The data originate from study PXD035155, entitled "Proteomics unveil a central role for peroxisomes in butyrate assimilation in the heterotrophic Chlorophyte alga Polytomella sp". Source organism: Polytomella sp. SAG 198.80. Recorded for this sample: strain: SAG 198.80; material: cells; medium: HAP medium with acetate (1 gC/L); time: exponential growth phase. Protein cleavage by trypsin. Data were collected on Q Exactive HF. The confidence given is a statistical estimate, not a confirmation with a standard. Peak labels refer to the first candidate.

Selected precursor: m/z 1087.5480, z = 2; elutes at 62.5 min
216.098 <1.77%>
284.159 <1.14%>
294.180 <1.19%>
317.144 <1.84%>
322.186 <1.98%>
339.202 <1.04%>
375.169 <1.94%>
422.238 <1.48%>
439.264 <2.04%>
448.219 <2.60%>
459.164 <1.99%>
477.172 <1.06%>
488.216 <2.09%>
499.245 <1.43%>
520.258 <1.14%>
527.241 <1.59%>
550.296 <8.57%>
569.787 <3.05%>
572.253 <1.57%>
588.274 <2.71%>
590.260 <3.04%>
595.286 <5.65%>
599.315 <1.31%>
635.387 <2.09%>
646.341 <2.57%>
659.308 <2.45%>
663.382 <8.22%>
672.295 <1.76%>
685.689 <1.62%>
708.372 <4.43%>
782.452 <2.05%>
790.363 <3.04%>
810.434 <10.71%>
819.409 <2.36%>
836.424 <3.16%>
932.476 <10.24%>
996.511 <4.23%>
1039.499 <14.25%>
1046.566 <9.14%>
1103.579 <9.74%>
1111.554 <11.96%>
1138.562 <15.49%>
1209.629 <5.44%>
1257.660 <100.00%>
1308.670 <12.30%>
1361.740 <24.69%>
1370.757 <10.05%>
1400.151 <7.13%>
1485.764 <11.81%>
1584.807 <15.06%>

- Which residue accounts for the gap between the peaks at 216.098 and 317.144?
  The gap comes to 101.046. The residue that fits is threonine (T), residue mass 101.048.

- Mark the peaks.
  448.219 -> y3 +WDK, 595.286 -> y4 +F, 708.372 -> y5 +I, 836.424 -> y6 +Q, 1046.566 -> y8 +PL, 1103.579 -> y9 +G, 1257.660 -> y11 +PG, 1370.757 -> y12 +L, 1485.764 -> y13 +D, 216.098 -> b2 +SQ, 317.144 -> b3 +T, 477.172 -> b4 +C(cam), 590.260 -> b5 +L, 819.409 -> y6-NH3, 932.476 -> y7-NH3, 459.164 -> b4-H2O, 572.253 -> b5-H2O, 672.295 -> b6-NH3, 339.202 -> internal PLQ, 375.169 -> internal TC(cam)L, 422.238 -> internal PGGPL, 488.216 -> internal C(cam)LVD, 550.296 -> internal PGGPLQ

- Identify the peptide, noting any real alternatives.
  SQTC(cam)LVDLPGGPLQIFWDK
Chance of being right: 99%
Competing matches: none
Probable co-eluting peptide: IAEERPDVEVVAINDPFIDGEYMAYMFK, 3+, precursor 1087.86. Ions: 294.180 -> y2, 599.315 -> b5, 790.363 -> y6, 1039.499 -> b9, 1308.670 -> b12